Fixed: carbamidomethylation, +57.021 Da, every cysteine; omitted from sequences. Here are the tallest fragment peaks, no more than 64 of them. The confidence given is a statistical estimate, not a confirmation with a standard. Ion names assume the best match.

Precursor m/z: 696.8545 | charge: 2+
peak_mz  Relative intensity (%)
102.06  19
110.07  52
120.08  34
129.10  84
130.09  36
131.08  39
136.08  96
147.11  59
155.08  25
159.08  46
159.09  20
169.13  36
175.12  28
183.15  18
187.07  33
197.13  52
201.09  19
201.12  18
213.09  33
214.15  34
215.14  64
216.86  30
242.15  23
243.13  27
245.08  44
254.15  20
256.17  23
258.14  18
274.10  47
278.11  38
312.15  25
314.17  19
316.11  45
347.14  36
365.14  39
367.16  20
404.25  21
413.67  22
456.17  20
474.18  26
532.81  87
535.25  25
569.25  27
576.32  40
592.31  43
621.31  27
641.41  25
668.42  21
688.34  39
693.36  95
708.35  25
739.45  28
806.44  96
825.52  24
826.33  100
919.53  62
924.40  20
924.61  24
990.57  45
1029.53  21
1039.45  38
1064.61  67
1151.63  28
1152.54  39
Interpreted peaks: 806.44 y8; 693.36 y7; 129.10 y1-H2O; 919.53 y9; 147.11 y1; 274.10 b3; 159.08 b2; 316.11 int(ADE); 990.57 y10; 592.31 y6; 688.34 prec-NH3 2+; 131.08 a2; 130.09 y1-NH3; 569.25 b6-H2O; 474.18 b5; 404.25 y4; 314.17 int(EAL); 102.06 imm E; 258.14 int(SGL)
Leading candidate: SADEALITGMSGLK, firm, 99%
PTMs: none | Elemental formula: C58H101N15O22S | Matched intensity: 36% | Protein: Sorting nexin-32 (SNX32, Q86XE0) | Location: 188-201 | Taxon: Homo sapiens

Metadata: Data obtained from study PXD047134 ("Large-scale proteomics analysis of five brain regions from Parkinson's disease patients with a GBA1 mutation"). Source species: Homo sapiens. Proteins were subjected to digestion with trypsin. Spectra were acquired by HCD fragmentation; the instrument was Q Exactive HF.